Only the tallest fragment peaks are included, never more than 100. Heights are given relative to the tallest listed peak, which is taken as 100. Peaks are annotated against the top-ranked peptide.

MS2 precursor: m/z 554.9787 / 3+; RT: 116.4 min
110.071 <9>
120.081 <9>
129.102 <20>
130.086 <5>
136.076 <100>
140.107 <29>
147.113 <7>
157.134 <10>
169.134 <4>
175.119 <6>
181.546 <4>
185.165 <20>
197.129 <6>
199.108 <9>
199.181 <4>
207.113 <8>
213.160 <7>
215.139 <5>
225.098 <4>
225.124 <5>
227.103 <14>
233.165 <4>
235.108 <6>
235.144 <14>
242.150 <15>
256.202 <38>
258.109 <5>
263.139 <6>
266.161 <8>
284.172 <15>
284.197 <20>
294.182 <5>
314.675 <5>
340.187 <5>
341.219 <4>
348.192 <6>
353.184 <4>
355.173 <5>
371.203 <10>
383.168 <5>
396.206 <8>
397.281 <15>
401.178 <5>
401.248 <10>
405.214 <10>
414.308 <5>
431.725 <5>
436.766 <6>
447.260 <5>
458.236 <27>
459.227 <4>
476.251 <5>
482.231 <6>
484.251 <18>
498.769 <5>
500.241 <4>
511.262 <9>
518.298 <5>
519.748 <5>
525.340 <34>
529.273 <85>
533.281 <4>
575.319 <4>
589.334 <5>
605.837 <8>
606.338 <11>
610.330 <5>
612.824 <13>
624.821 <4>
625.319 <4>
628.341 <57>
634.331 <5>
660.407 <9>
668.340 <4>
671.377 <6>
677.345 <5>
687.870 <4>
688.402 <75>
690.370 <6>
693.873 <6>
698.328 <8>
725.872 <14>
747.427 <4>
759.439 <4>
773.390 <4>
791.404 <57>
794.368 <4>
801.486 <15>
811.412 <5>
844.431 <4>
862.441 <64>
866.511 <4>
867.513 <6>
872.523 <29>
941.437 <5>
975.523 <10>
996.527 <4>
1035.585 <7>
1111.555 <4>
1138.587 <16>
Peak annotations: y1 (147.113) | y2 (284.172) | y3 (371.203) | y4 (458.236) | y5 (529.273) | y6 (628.341) | y6++ (314.675) | y7 (791.404) | y7++ (396.206) | y8 (862.441) | y8++ (431.725) | y9 (975.523) | y10 (1138.587) | b2 (284.197) | b3 (397.281) | b4 (525.340) | b5 (688.402) | b6 (801.486) | b6++ (401.248) | b7 (872.523) | b7++ (436.766) | b8 (1035.585) | b8++ (518.298) | y1-H2O (129.102) | y1-NH3 (130.086) | y2-H2O (266.161) | y5-H2O (511.262) | y6-H2O (610.330) | y7-H2O (773.390) | y8-H2O (844.431) | y11-H2O++ (624.821) | y11-NH3++ (625.319) | b5-NH3 (671.377) | a1 (157.134) | a2 (256.202) | a5 (660.407) | internal-VI-CO (185.165) | internal-AY-CO (207.113) | internal-VI (213.160) | internal-SH (225.098) | internal-AY (235.108) | internal-YV-CO (235.144) | internal-IQ (242.150) | internal-YV (263.139) | internal-VIQ (341.219) | internal-YLA (348.192) | internal-ASSH (383.168) | internal-IQY (405.214) | internal-LAYV (447.260) | internal-QYLA (476.251) | immonium H (110.071) | immonium Y (136.076)
Best candidate: (prop)-KVIQYLAYVASSHK
Reliability: 50%
Next best: K(prop)VIQYLAYVASSHK [20%]
These differ only in where the modification sits.

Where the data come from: Organisms in this study: Escherichia coli and Homo sapiens. Conditions of this sample: strain: A549; material: cells; treatment: no fixation; dose: 1 mM labeling reagent; time: 30 min labeling; medium: Ham's F-12K with 10% FBS. The protease used was trypsin. Note that the data were acquired on Orbitrap Eclipse with HCD fragmentation.